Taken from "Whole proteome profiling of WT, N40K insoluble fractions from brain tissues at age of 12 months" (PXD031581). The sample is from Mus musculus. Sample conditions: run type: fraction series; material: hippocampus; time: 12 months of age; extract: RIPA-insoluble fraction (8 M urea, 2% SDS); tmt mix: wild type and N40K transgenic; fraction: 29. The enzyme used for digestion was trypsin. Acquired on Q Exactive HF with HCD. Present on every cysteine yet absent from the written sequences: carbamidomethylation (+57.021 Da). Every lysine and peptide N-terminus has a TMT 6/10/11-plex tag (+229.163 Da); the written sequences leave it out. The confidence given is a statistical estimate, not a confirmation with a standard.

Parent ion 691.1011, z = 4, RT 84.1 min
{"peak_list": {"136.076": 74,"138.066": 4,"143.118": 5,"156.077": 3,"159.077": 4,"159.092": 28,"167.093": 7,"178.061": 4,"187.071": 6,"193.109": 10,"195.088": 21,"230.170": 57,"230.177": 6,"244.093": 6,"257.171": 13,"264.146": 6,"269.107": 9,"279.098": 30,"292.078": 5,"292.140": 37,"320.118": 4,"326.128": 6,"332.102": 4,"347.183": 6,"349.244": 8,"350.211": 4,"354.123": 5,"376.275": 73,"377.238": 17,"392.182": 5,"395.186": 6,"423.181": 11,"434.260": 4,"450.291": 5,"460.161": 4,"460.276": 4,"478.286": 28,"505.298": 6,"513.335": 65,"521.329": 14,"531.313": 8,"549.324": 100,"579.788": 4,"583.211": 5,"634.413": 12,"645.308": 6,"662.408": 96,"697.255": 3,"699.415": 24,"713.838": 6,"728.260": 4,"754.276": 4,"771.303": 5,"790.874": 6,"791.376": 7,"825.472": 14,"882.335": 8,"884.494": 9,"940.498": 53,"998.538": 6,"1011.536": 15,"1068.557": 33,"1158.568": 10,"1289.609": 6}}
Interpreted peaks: y1 376.275, y2 513.335, y2^2 257.171, y3 699.415, y3^2 350.211, y5 884.494, y6 998.538, y7 1158.568, y7^2 579.788, y8 1289.609, y8^2 645.308, y9^2 713.838, y11^2 790.874, b1 377.238, b2 478.286, b3 549.324, b4 662.408, b5 825.472, b6 940.498, b7 1011.536, b8 1068.557, b2-H2O 460.276, b3-H2O 531.313, a1 349.244, a2 450.291, a3 521.329, a4 634.413, int(DA-CO) 159.077, int(GH-CO) 167.093, int(DA) 187.071, int(GH) 195.088, int(DAG) 244.093, int(HM) 269.107, int(YD) 279.098, int(MC) 292.078, int(PGH) 292.140, int(GHM) 326.128, int(CNG) 332.102, int(IYD) 392.182, int(PGHM) 423.181, int(CNGQ) 460.161, int(PGHMC) 583.211, int(PGHMCN) 697.255, imm(Y) 136.076, imm(W) 159.092, whole tag 230.170, y11^2 M+1 791.376
First choice: FTAIYDAGIPGHMCNGQWHK, probability 99%
Modifications: only the fixed ones
Chemical formula: C119[13C]8H187N31[15N]2O32S2
Error: +3.0 ppm
Backbone bonds with an ion: 17 of 19
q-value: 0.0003
Source protein: Laminin subunit alpha-2 (Lama2, Q60675)
Residues: 3004-3023
Taxon: Mus musculus